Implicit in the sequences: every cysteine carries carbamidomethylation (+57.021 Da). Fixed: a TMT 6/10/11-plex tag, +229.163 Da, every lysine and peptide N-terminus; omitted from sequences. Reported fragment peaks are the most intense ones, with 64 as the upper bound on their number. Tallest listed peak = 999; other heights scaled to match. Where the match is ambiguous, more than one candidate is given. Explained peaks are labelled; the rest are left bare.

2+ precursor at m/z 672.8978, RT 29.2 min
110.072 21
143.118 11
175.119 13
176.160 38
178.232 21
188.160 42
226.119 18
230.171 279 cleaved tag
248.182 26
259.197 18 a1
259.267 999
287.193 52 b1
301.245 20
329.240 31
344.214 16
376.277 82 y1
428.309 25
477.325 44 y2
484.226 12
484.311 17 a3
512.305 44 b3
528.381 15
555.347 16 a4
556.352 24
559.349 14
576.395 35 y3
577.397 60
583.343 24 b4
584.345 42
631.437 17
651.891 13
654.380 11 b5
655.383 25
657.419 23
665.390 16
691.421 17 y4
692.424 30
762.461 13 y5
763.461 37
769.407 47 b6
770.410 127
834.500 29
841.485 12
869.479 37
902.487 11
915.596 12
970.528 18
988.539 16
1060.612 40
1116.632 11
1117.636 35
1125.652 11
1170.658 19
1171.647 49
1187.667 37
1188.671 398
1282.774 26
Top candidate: GPQAAN(deam)VTK
P(correct): 90%
Other candidates: n/a
Molecular formula: C53[13C]8H103N13[15N]2O18 | Error: -0.3 ppm | Share of listed intensity explained: 22% | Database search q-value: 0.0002 | Protein: Cold shock protein CspB (cspB, P32081) | Location: 57-65 | Species: Bacillus subtilis | Residues whose order the peaks leave open: P2-Q3

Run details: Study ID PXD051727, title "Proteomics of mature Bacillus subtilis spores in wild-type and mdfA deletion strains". Organism of origin: Bacillus subtilis PY79. The sample: strain: PY79; material: mature spores; extract: high pH reversed-phase peptide fraction; fraction: 3. Protease for the digest: trypsin. Spectra from Orbitrap Fusion.